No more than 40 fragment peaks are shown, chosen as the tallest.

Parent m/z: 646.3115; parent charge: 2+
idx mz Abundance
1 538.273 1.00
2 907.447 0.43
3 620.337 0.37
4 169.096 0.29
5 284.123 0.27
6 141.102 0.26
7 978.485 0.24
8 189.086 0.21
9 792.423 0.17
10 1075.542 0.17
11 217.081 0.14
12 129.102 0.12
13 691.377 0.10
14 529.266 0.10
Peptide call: SEPADTAPTAGFK 0.99
PTMs: none | Chemical formula: C56H86N14O21 | Monoisotopic mass: 1290.6092 Da | Mass error: -0.6 ppm | Bonds covered: 6 of 12 | Species: Pseudomonas putida | Observed mass: 1290.608 Da
Fragment annotation: y11(2+) 538.273 | y9 907.447 | y6 620.337 | internal PA 169.096 | internal PAD 284.123 | internal PA-CO 141.102 | y10 978.485 | a2 189.086 | y8 792.423 | y11 1075.542 | b2 217.081 | y1-H2O 129.102 | y7 691.377 | y11-H2O(2+) 529.266

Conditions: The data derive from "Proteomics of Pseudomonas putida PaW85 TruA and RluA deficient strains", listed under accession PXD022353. This sample is of Pseudomonas putida KT2440 origin. Experimental condition: strain: PaW85 (KT2440 isogenic); material: whole cells; genotype: truA deletion; medium: M9 glucose + casamino acids; time: mid-log phase. The digestion used trypsin. Which instrument? LTQ Orbitrap XL.